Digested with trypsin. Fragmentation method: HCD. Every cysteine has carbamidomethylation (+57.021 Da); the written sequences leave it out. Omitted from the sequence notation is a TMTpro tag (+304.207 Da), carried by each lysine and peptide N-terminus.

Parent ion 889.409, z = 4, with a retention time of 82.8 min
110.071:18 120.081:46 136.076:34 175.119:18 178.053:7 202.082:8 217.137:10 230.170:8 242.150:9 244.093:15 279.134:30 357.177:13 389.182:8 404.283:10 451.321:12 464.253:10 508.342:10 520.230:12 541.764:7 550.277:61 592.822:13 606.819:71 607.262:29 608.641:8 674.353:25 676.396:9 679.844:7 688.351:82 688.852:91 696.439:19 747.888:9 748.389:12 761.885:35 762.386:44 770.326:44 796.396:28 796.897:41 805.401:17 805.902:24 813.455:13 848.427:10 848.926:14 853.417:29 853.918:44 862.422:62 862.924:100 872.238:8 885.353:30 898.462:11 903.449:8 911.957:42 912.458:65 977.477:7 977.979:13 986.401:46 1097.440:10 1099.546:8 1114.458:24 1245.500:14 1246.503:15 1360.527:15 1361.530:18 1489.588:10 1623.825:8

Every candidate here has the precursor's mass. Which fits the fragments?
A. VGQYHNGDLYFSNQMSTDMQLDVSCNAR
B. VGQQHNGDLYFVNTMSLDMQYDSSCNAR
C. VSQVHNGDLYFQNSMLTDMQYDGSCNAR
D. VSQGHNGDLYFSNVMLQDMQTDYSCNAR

D: VSQGHNGDLYFSNVMLQDMQTDYSCNAR.

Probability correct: 99%
Fragment matches: imm. H 110.071; imm. F 120.081; imm. Y 136.076; y1 175.119; int SN 202.082; int LQ 242.150; int QD 244.093; int LQD 357.177; b1 404.283; b6++ 464.253; y4 520.230; b8-NH3++ 541.764; b8++ 550.277; b9++ 606.819; y5 607.262; b4 676.396; b10-NH3++ 679.844; b10++ 688.351; b10++ M+1 688.852; b11++ 761.885; b11++ M+1 762.386; y6 770.326; b12-H2O++ 796.396; b12-H2O++ M+1 796.897; b12++ 805.401; b12++ M+1 805.902; b5 813.455; b13-H2O++ 853.417; b13-H2O++ M+1 853.918; b13++ 862.422; b13++ M+1 862.924; y7 885.353; b14-NH3++ 903.449; b14++ 911.957; b14++ M+1 912.458; b15++ 977.477; b15++ M+1 977.979; y8 986.401; y9-NH3 1097.440; b8 1099.546; y9 1114.458; y10 1245.500; y10 M+1 1246.503; y11 1360.527; y11 M+1 1361.530